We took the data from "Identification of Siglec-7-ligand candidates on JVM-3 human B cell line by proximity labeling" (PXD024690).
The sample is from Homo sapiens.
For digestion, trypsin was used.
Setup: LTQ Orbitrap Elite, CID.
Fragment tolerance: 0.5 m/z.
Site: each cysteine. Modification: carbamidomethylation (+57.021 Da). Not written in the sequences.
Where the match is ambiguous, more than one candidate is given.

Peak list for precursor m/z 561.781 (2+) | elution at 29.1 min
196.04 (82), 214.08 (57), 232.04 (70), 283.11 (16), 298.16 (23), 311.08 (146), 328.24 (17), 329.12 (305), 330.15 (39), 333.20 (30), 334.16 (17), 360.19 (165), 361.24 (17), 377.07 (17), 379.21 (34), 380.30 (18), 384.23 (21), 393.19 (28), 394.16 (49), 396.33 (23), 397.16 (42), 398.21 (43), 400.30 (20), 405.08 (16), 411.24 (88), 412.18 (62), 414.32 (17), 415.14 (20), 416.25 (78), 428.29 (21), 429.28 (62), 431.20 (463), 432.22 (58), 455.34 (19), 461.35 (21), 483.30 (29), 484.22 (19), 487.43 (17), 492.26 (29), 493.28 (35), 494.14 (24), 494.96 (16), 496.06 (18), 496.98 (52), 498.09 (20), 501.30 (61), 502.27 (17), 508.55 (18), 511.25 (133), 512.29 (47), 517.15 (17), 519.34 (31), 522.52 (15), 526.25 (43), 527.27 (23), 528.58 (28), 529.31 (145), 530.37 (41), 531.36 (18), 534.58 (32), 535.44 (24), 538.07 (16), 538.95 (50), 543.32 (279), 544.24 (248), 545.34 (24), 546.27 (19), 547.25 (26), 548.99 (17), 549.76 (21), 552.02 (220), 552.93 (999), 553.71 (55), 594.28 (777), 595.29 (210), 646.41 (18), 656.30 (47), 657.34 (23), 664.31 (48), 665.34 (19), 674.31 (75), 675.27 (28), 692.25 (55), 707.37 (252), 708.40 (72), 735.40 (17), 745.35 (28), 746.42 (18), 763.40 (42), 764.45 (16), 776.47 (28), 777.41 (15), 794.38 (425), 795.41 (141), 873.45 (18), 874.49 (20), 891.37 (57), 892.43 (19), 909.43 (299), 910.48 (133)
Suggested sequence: (fo)-GKDSLYAQGR
Reliability: more likely than not
Lower-ranked matches: GK(fo)DSLYAQGR (less likely)
Localization is not certain.
Protein match: Ribosomal protein eL42-like (RPL36AL, Q969Q0); Location: 29-38; Measured neutral mass: 1121.547 Da
Annotation (first sequence):
precursor-H2O++	552.93
y5	594.28
y4	431.20
y7	794.38
b3	329.12
y8	909.43
y6	707.37
y5 isotope	595.29
y3	360.19
b3-H2O	311.08
b5	529.31
y7 isotope	795.41
b5-H2O	511.25
y8 isotope	910.48
b2-H2O	196.04
b4	416.25
b6-H2O	674.31
y6 isotope	708.40
y2	232.04
a5	501.30
y4 isotope	432.22
b6	692.25
a6	664.31
b7	763.40
b5 isotope	530.37
y7-H2O	776.47
b7-H2O	745.35
y3 isotope	361.24
b7 isotope	764.45